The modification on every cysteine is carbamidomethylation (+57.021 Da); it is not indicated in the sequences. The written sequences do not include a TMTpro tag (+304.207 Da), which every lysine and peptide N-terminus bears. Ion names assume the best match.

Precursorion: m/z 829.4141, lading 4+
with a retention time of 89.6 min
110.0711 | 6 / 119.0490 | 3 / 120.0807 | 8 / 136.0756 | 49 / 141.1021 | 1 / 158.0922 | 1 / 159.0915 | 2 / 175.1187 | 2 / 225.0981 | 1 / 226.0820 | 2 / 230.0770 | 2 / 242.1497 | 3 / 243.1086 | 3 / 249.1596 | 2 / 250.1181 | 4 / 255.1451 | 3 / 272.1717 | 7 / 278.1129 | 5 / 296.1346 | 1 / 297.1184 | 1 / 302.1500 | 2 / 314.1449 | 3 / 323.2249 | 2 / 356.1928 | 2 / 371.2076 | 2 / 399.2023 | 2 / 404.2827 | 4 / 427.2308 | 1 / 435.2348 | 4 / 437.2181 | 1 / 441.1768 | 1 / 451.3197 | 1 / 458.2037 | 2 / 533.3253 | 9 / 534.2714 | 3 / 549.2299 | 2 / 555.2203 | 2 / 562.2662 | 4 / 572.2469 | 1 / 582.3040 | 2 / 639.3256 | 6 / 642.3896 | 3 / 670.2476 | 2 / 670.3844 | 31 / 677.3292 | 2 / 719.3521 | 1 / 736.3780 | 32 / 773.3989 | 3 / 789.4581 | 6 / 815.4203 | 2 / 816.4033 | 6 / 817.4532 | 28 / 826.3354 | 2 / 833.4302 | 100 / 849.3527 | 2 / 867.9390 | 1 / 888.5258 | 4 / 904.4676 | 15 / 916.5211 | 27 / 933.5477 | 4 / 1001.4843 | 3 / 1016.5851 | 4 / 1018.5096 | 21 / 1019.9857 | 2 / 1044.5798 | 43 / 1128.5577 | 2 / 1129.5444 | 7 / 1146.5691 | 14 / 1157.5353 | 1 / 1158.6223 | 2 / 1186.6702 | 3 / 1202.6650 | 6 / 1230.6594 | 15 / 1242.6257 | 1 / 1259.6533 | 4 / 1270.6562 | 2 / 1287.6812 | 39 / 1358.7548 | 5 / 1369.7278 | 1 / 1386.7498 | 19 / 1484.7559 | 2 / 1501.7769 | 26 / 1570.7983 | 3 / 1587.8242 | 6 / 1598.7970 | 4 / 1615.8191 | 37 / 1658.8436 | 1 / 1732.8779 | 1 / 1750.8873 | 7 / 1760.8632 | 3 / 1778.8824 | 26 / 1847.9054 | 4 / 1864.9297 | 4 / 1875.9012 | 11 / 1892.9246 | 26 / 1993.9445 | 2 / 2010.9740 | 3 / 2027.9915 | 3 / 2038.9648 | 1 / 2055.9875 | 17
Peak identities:
- 110.0711: immonium H
- 120.0807: immonium F
- 136.0756: immonium Y
- 158.0922: y1-NH3
- 159.0915: immonium W
- 175.1187: y1
- 230.0770: internal-DN
- 242.1497: internal-LQ
- 243.1086: internal-QN
- 250.1181: internal-NY-CO
- 255.1451: y2-NH3
- 272.1717: y2
- 278.1129: internal-NY
- 302.1500: internal-PGF
- 314.1449: internal-QNA
- 356.1928: internal-LQN
- 399.2023: internal-PPGF
- 404.2827: b1
- 427.2308: internal-LQNA
- 435.2348: y3
- 441.1768: internal-YNY
- 458.2037: internal-WGVD
- 533.3253: b2
- 555.2203: internal-NYNY
- 562.2662: internal-PPGFY
- 582.3040: y4
- 639.3256: y5
- 642.3896: a3
- 670.3844: b3
- 719.3521: y6-NH3
- 736.3780: y6
- 789.4581: a4
- 816.4033: y7-NH3
- 817.4532: b4
- 833.4302: y7
- 888.5258: a5
- 904.4676: y8
- 916.5211: b5
- 1001.4843: y9-NH3
- 1016.5851: a6
- 1018.5096: y9
- 1019.9857: b14-NH3++
- 1044.5798: b6
- 1129.5444: y10-NH3
- 1146.5691: y10
- 1202.6650: a7
- 1230.6594: b7
- 1242.6257: y11-NH3
- 1259.6533: y11
- 1270.6562: b8-NH3
- 1287.6812: b8
- 1358.7548: a9
- 1369.7278: b9-NH3
- 1386.7498: b9
- 1484.7559: b10-NH3
- 1501.7769: b10
- 1587.8242: a11
- 1598.7970: b11-NH3
- 1615.8191: b11
- 1750.8873: a12
- 1760.8632: b12-H2O
- 1778.8824: b12
- 1864.9297: a13
- 1875.9012: b13-NH3
- 1892.9246: b13
- 2027.9915: a14
- 2038.9648: b14-NH3
- 2055.9875: b14
Top candidate: VEHFVQWGVDNYNYLQNAPPGFYPR
Estimated confidence: high, 99%
Mods: only the fixed ones | Calculated mass: 3313.6270 Da | Mass error: +0.1 ppm | Bonds covered: 24 of 24 | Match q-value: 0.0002 | Protein's organism: Rattus norvegicus | Stretches of unproven order: none

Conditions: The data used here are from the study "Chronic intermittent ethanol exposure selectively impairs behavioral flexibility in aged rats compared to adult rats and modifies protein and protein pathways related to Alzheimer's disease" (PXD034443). Species sampled: Rattus norvegicus. Sample details: material: hippocampus; time: aged (70 weeks old at start); tmt mix: ethanol gavage and water gavage rats; fraction: 12. Digested with trypsin. Tandem mass spectra were obtained on Q Exactive HF.